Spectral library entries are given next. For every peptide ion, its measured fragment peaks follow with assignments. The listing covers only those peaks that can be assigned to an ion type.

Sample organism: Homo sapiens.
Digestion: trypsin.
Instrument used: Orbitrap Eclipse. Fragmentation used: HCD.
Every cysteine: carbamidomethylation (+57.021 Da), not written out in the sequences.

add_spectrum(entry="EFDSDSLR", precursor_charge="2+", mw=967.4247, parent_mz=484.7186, mz_array=[120.081, 158.093, 173.128, 175.071, 175.119, 185.055, 201.123, 203.066, 235.109, 249.123, 259.107, 263.103, 271.178, 277.117, 288.202, 290.097, 300.079, 318.094, 337.659, 358.207, 374.134, 375.234, 461.164, 472.250, 490.261, 559.280, 577.292, 674.310, 692.319, 839.385], intensity_array=[52.0, 2.4, 1.5, 10.3, 21.4, 1.4, 2.1, 7.4, 2.2, 36.3, 24.2, 3.0, 2.7, 1.9, 7.9, 1.3, 2.0, 1.4, 4.1, 1.5, 9.0, 45.3, 1.7, 2.5, 35.2, 6.0, 68.0, 15.4, 100.0, 8.4], ann=["immonium F", "y1-NH3", "SL-CO internal", "DS-CO internal", "y1", "DS-H2O internal", "SL internal", "DS internal", "FD-CO internal", "a2", "b2-H2O", "FD internal", "y2-NH3", "b2", "y2", "SDS internal", "DSD-H2O internal", "DSD internal", "y6-H2O++", "y3-NH3", "b3-H2O", "y3", "b4-H2O", "y4-H2O", "y4", "y5-H2O", "y5", "y6-H2O", "y6", "y7"])
Match probability: 0.99